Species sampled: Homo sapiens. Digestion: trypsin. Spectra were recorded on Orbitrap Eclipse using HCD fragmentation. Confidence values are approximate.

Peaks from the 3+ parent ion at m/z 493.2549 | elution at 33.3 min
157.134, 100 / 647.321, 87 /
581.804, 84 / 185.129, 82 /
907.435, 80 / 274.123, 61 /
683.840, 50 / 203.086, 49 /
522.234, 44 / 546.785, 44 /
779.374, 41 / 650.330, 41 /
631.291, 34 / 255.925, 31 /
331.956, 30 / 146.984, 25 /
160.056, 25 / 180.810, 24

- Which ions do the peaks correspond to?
  522.234 y4+ | 650.330 y5+ | 779.374 y6+ | 907.435 y7+ | 581.804 y10++ | 647.321 y11++ | 185.129 b2+ | 157.134 a2+ | 203.086 internal AM | 274.123 internal AMA

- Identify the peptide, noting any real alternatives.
  1. LAMAALQEKESMR - 0.99

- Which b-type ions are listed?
  b2.